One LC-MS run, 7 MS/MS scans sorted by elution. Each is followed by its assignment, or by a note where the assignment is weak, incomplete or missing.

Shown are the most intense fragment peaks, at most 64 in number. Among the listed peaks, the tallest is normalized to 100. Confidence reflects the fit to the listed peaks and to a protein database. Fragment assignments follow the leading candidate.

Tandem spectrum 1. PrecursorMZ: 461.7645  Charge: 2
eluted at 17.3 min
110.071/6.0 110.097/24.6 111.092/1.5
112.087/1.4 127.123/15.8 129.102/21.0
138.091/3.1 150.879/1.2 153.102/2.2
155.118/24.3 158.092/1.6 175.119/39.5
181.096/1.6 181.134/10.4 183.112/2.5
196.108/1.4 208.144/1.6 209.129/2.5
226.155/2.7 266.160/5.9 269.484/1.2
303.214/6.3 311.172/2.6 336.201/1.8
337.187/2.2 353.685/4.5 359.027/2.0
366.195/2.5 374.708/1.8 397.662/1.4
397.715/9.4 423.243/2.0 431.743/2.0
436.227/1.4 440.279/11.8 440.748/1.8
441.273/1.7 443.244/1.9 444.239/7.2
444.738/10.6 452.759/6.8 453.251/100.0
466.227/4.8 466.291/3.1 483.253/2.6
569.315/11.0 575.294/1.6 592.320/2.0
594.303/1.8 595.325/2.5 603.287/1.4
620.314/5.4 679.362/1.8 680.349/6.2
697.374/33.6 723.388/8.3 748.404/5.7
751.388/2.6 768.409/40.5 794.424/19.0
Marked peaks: 175.119 is y1 +R | 303.214 is y2 +K | 569.315 is y4 +EH | 697.374 is y5 +Q | 768.409 is y6 +A | 155.118 is b1 +(+26.02)-K | 226.155 is b2 +A | 483.253 is b4 +QE | 620.314 is b5 +H | 748.404 is b6 +K | 374.708 is b6++ | 158.092 is y1-NH3 | 423.243 is y3-NH3 | 679.362 is y5-H2O | 680.349 is y5-NH3 | 751.388 is y6-NH3 | 208.144 is b2-H2O | 209.129 is b2-NH3 | 336.201 is b3-H2O | 337.187 is b3-NH3 | 466.227 is b4-NH3 | 603.287 is b5-NH3 | 366.195 is b6-NH3++ | 127.123 is a1 | 592.320 is a5 | 452.759 is parent-H2O++ | 453.251 is parent-NH3++ | 266.160 is int(HK) | 110.071 is imm. H | 112.087 is imm. R-NH3
Best hit: (+26.02)-KAQEHKR
Probability: 90%
Other possibilities: none found
PTMs: an acetaldehyde adduct on the N-terminus

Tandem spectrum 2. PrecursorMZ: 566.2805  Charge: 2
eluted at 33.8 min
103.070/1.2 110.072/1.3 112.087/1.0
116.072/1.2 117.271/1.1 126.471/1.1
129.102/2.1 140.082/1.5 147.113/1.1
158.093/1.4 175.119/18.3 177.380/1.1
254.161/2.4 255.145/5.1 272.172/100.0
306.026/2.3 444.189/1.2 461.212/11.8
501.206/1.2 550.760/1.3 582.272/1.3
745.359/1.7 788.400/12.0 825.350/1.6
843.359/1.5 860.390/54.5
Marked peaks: 175.119 is y1 +R | 272.172 is y2 +P | 461.212 is b3 +(+42.01)-RFD | 745.359 is b6 +GVQ | 860.390 is b7 +D | 158.093 is y1-NH3 | 254.161 is y2-H2O | 255.145 is y2-NH3 | 444.189 is b3-NH3 | 501.206 is b4-NH3 | 843.359 is b7-NH3 | 112.087 is imm. R-NH3
Best hit: (+42.01)-RFDGVQDPR
Probability: 65%
Other possibilities: none found

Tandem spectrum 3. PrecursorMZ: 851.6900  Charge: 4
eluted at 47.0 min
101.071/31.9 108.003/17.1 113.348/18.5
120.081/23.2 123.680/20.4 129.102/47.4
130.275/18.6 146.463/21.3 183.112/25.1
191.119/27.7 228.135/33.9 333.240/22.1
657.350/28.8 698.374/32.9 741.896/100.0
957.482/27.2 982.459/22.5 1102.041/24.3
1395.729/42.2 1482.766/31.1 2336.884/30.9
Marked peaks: 1482.766 is y12 | 741.896 is y12++ | 957.482 is y16++ | 1102.041 is y19++ +SMA | 228.135 is b2 +LN | 129.102 is y1-H2O | 982.459 is b9-NH3 | 101.071 is imm. Q
Best hit: LNSEGKLEQTVSMATTTQPMTQHLHVTYKK via the M+2 peak
Probability: 60%
Other possibilities: none found

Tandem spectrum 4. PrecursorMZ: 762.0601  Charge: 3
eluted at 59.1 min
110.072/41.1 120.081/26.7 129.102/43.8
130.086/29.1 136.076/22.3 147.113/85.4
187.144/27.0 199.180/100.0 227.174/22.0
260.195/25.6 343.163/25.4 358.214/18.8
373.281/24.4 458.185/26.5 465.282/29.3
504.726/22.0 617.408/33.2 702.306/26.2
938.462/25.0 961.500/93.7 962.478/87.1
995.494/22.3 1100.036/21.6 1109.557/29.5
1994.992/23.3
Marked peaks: 147.113 is y1 +K | 260.195 is y2 +I | 373.281 is y3 +L | 187.144 is y3++ | 617.408 is y5 +IM | 961.500 is y8 +DND | 227.174 is b2 +II | 465.282 is b4 +TH | 938.462 is b8 | 995.494 is b9 +G | 129.102 is y1-H2O | 130.086 is y1-NH3 | 199.180 is a2 | 343.163 is int(LDN) | 358.214 is int(IML) | 458.185 is int(LDND) | 110.072 is imm. H | 120.081 is imm. F
Best hit: IITHPNFN(+0.98)GNTLDNDIMLIK
Probability: 85%
Other possibilities: IITHPN(+0.98)FNGNTLDNDIMLIK, probability 10%
Positional isomers that this scan does not fully resolve.
PTMs: deamidation on N8
Chemical formula: C101H162N26O32S

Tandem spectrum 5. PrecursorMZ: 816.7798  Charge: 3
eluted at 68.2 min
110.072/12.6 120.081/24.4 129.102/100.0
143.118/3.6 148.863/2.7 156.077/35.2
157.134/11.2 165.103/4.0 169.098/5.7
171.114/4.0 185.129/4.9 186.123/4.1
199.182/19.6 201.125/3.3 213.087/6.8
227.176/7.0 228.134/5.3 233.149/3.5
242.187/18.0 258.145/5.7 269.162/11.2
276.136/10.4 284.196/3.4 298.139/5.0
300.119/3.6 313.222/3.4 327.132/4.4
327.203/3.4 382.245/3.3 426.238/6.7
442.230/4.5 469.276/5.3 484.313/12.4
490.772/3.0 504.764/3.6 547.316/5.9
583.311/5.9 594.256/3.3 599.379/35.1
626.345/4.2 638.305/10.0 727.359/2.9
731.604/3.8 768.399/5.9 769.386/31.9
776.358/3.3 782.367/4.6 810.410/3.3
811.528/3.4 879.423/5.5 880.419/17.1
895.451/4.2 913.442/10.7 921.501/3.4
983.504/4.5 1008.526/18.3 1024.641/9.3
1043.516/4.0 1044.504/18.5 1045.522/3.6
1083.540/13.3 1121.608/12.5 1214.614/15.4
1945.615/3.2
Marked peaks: 156.077 is y1 +H | 269.162 is y2 +L | 382.245 is y3 +L | 469.276 is y4 +S | 583.311 is y5 +N | 769.386 is y7 +GQ(+0.98) | 1044.504 is y9 +FQ | 1214.614 is y11 +GL | 227.176 is b2 +LI | 484.313 is b4 +KE | 1008.526 is b10 | 504.764 is b10++ | 1121.608 is b11 +L | 879.423 is y8-H2O | 880.419 is y8-NH3 | 199.182 is a2 | 143.118 is int(GL-CO) | 169.098 is int(PA) | 171.114 is int(GL) | 201.125 is int(SL) | 213.087 is int(PD) | 242.187 is int(IK) | 258.145 is int(KE) | 276.136 is int(FQ) | 284.196 is int(GLL) | 298.139 is int(EPA) | 300.119 is int(PDS) | 110.072 is imm. H | 120.081 is imm. F
Best hit: LIKEPAPDSGLLGLFQGQ(+0.98)NSLLH
Probability: 65%
Other possibilities: LIKEPAPDSGLLGLFQGQN(+0.98)SLLH, probability 25%; LIKEPAPDSGLLGLFQ(+0.98)GQNSLLH, probability 5%
Positional isomers that this scan does not fully resolve.

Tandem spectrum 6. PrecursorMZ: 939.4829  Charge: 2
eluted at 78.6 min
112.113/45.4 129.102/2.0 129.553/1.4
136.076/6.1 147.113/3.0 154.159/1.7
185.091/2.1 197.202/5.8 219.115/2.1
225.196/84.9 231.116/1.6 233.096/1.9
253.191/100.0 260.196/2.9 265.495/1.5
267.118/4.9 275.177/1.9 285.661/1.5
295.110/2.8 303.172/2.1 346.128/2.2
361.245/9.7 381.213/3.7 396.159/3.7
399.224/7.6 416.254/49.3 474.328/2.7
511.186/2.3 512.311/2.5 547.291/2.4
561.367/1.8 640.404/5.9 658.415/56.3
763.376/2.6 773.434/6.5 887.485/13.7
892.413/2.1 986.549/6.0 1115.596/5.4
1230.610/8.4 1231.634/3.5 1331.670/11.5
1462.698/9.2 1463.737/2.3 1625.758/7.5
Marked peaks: 147.113 is y1 +K | 260.196 is y2 +I | 361.245 is y3 +T | 474.328 is y4 +L | 561.367 is y5 +S | 658.415 is y6 +P | 773.434 is y7 +D | 887.485 is y8 +N | 986.549 is y9 +V | 1115.596 is y10 +E | 1230.610 is y11 +D | 1331.670 is y12 +T | 1462.698 is y13 +M | 1625.758 is y14 +Y | 253.191 is b2 +(+26.02)-IL | 416.254 is b3 +Y | 547.291 is b4 +M | 763.376 is b6 +TD | 892.413 is b7 +E | 129.102 is y1-H2O | 640.404 is y6-H2O | 112.113 is a1 | 225.196 is a2 | 185.091 is int(PS) | 233.096 is int(MT) | 267.118 is int(YM-CO) | 295.110 is int(YM) | 396.159 is int(YMT) | 399.224 is int(PSLT) | 511.186 is int(YMTD) | 512.311 is int(PSLTI) | 136.076 is imm. Y
Best hit: (+26.02)-ILYMTDEVNDPSLTIK
Probability: 90%
Other possibilities: none found
PTMs: an acetaldehyde adduct on the N-terminus

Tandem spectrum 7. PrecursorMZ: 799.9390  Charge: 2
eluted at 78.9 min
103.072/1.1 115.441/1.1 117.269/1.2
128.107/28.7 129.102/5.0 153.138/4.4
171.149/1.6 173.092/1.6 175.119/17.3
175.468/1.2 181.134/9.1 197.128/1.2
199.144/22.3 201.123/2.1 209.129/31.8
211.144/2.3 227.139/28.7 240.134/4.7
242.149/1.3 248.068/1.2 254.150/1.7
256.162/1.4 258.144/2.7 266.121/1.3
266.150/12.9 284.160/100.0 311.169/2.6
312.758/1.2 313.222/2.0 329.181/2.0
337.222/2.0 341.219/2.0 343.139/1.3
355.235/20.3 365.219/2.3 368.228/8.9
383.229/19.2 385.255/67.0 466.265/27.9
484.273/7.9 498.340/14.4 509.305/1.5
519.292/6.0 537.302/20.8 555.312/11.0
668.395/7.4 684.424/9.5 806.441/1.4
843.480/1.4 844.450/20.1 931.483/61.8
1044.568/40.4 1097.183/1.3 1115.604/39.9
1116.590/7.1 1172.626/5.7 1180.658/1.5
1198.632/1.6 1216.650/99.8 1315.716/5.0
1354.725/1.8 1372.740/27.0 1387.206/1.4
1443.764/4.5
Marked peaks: 175.119 is y1 +R | 385.255 is y3 +PL | 498.340 is y4 +L | 684.424 is y5 +W | 844.450 is y6 +C(+57.02) | 931.483 is y7 +S | 1044.568 is y8 +L | 1115.604 is y9 +A | 1216.650 is y10 +T | 1315.716 is y11 +V | 1372.740 is y12 +G | 227.139 is b2 +(+42.01)-LA | 284.160 is b3 +G | 383.229 is b4 +V | 484.273 is b5 +T | 555.312 is b6 +A | 668.395 is b7 +L | 368.228 is y3-NH3 | 1198.632 is y10-H2O | 1354.725 is y12-H2O | 209.129 is b2-H2O | 266.150 is b3-H2O | 365.219 is b4-H2O | 466.265 is b5-H2O | 537.302 is b6-H2O | 128.107 is a1 | 199.144 is a2 | 355.235 is a4 | 173.092 is int(TA) | 201.123 is int(VT) | 211.144 is int(LP) | 240.134 is int(GVT-H2O) | 248.068 is int(SC(+57.02)) | 258.144 is int(GVT) | 329.181 is int(AGVT)
Best hit: (+42.01)-LAGVTALSC(+57.02)WLPLR
Probability: 80%
Other possibilities: none found

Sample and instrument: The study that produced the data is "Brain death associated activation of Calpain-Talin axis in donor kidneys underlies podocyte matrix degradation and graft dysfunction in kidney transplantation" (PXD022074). The specimen is from Homo sapiens. Enzyme used for proteolysis: trypsin. Spectra from Q Exactive HF.